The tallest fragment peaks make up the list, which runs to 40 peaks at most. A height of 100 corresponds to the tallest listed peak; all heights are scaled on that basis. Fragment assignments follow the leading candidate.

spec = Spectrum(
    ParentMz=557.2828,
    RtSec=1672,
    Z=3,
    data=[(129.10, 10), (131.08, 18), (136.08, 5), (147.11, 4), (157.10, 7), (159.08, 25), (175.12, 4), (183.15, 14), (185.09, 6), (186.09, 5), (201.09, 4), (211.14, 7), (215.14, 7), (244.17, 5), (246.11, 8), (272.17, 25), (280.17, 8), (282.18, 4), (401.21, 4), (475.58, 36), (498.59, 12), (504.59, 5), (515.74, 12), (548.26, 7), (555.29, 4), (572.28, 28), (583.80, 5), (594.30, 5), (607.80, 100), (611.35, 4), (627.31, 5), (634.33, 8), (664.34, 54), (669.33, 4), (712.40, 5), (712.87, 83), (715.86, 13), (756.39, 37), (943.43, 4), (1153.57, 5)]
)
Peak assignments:
- y1 +R, 175.12
- y2 +P, 272.17
- y3 +E, 401.21
- y5 +PE, 627.31
- y8 2+ +C(+57.02)SR, 515.74
- y9 2+ +L, 572.28
- y10 2+ +A, 607.80
- y11 2+ +L, 664.34
- y12 2+ +P, 712.87
- y12 3+, 475.58
- y13 2+ +S, 756.39
- y13 3+, 504.59
- b2 +SA, 159.08
- b3 +S, 246.11
- a2, 131.08
- int. SP-CO, 157.10
- int. PL-CO, 183.15
- int. SP, 185.09
- int. PL, 211.14
- int. PLA, 282.18
ID: SASPLALC(+57.02)SRPEEPR, probability 0.99
Calculated mass: 1668.8254 Da
Share of listed intensity explained: 80%
Observed mass: 1668.827 Da

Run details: Sample details: run type: standard. Fragmentation by HCD. These are synthetic peptides, not a digest.